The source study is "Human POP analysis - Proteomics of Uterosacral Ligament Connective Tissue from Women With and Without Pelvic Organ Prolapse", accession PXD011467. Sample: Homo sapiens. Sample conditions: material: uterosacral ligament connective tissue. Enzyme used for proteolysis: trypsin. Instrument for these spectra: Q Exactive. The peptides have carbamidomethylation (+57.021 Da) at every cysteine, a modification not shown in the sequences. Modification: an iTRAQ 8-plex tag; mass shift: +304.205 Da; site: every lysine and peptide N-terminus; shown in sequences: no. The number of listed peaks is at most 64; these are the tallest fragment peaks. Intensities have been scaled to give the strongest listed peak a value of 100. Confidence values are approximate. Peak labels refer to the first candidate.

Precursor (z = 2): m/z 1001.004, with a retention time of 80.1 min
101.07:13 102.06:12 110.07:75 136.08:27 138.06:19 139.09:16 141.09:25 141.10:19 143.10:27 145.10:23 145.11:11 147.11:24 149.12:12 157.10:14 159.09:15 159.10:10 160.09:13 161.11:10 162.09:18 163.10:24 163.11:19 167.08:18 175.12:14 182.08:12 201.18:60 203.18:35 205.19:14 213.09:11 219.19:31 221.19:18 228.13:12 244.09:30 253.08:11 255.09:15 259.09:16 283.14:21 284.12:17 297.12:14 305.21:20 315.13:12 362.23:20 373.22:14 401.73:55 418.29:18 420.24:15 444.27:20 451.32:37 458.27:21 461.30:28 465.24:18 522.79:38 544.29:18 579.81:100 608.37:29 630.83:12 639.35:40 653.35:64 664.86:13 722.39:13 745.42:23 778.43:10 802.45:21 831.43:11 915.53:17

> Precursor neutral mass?
By the relation M = (m/z − 1.00728) × 2, M is 1999.993 Da.

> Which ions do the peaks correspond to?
{"182.08": "y1 +Y", "362.23": "b1 +G", "461.30": "b2 +V", "608.37": "b3 +F", "745.42": "b4 +H", "802.45": "b5 +G", "915.53": "b6 +I", "522.79": "b7^2 +E", "579.81": "b8^2 +N", "653.35": "b9^2 +F", "831.43": "b12^2 +INE", "297.12": "int. NEA-18", "315.13": "int. NEA", "102.06": "imm(E)", "110.07": "imm(H)", "136.08": "imm(Y)"}

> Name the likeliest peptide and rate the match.
GVFHGIENFINEASY, 99%

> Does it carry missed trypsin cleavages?
No site was missed.

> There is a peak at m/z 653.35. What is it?
That's b9^2 at m/z 653.35, in other words the first 9 residues (GVFHGIENF), charge 2+.

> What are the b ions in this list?
b1, b2, b3, b4, b5, b6, b7, b8, b9 and b12.